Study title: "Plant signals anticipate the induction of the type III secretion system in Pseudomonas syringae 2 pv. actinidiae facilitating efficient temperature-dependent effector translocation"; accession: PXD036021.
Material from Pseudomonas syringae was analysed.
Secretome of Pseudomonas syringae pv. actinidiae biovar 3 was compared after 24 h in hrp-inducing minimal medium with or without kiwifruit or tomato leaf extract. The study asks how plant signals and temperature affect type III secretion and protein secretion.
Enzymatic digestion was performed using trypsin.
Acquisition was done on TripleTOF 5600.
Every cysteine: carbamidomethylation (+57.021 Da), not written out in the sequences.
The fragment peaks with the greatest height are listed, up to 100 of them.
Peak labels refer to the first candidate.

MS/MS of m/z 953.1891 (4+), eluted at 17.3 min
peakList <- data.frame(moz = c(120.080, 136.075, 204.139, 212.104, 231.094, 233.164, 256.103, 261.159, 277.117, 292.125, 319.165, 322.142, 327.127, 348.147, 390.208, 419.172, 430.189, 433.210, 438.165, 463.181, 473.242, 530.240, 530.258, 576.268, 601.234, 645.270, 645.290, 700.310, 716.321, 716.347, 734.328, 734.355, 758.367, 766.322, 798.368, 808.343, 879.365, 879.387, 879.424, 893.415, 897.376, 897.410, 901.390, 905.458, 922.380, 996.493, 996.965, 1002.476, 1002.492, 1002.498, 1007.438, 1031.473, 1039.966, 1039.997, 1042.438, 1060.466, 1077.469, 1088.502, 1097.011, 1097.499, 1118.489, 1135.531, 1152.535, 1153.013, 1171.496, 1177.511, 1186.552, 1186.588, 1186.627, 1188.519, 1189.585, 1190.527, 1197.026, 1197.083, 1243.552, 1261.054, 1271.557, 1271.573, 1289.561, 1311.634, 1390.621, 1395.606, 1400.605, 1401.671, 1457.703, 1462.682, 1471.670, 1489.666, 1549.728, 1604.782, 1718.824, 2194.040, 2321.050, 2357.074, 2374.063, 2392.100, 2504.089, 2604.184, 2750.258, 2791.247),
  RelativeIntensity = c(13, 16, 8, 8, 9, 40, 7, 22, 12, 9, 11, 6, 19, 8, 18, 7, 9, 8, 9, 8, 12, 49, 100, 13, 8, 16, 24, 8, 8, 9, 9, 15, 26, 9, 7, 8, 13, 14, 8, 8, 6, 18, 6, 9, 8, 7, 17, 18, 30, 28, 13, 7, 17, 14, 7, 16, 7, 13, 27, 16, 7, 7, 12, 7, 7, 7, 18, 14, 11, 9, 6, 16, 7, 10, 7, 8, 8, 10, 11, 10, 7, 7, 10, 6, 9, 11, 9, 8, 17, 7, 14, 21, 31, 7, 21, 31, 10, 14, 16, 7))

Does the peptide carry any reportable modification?
Nope.

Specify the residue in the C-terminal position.
The residue is lysine (K).

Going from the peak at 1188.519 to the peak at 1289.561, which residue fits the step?
Measured gap 101.042 versus residue mass 101.048: a match to threonine (T).

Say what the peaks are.
319.17 = y(3) +DGK, 433.21 = y(4) +N, 530.26 = y(5) +P, 645.29 = y(6) +D, 758.37 = y(7) +I, 1002.49 = y(9) +PF, 1186.59 = y(11) +PS, 1457.70 = y(13) +RD, 1604.78 = y(14) +F, 1718.82 = y(15) +N, 1040.00 = y(18)^2 +SSW, 1097.01 = y(19)^2 +N, 2321.05 = y(20) +Q, 2392.10 = y(21) +A, 1261.05 = y(22)^2 +E, 2750.26 = y(24) +QT, 261.16 = b(2) +LF, 390.21 = b(3) +E, 576.27 = b(5) +AD, 734.33 = b(7) +GT, 897.41 = b(8) +Y, 1060.47 = b(9) +Y, 1188.52 = b(10) +Q, 1289.56 = b(11) +T, 1489.67 = b(13) +EA, 1031.47 = y(18)-NH3^2, 1088.50 = y(19)-NH3^2, 1152.54 = y(20)-NH3^2, 2374.06 = y(21)-H2O, 2504.09 = y(22)-NH3, 2604.18 = y(23)-H2O, 716.32 = b(7)-H2O, 879.39 = b(8)-H2O, 1042.44 = b(9)-H2O, 1171.50 = b(10)-NH3, 1271.56 = b(11)-H2O, 1400.61 = b(12)-H2O, 1395.61 = b(24)-H2O^2, 233.16 = a(2), 212.10 = internal PN, 277.12 = internal FE, 322.14 = internal GTY, 463.18 = internal FEAD, 473.24 = internal PFID, 120.08 = F immonium, 136.08 = Y immonium

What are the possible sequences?
LFEADGTYYQTEAQNSSWNFRDPSPFIDPNDGK
Estimated confidence: 99%